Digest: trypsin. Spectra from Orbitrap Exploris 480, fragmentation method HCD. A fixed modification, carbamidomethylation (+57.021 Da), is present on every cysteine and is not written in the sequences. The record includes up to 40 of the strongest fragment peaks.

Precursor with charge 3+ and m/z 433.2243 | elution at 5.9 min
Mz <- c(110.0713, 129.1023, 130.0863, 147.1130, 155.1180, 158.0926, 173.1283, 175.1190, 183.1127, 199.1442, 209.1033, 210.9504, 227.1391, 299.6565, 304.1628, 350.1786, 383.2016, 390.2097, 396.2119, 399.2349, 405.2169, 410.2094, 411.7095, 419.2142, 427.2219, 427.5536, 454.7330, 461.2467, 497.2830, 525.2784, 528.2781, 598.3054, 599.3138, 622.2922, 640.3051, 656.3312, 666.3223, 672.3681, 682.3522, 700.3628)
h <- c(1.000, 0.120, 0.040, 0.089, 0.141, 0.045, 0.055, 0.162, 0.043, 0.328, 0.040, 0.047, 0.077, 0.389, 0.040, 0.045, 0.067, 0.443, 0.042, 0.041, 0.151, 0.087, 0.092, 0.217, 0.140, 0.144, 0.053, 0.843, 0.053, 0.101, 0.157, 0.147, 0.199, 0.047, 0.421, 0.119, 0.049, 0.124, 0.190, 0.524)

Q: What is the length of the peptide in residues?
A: Peptide length = 12 residues.

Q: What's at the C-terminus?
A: The residue is arginine (R).

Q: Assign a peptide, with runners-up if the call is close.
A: RIEEATHAGSAR, probability 99%

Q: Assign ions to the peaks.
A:
110.0713,Imm-H
158.0926,y1-NH3
175.1190,y1
209.1033,internal-HA
299.6565,y6^2+
350.1786,y7^2+
390.2097,y4
399.2349,b3
410.2094,b7-H2O^2+
419.2142,b7^2+
427.2219,precursor-H2O^3+
427.5536,precursor-NH3^3+
454.7330,b8^2+
461.2467,y5
528.2781,b4
598.3054,y6
599.3138,b5
672.3681,a6
682.3522,b6-H2O
700.3628,b6

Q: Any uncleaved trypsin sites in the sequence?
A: 1, on the C-terminal side of R1.

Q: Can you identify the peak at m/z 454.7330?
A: m/z 454.7330 is assigned as b8^2+, that is, the first 8 residues (RIEEATHA), charge 2+.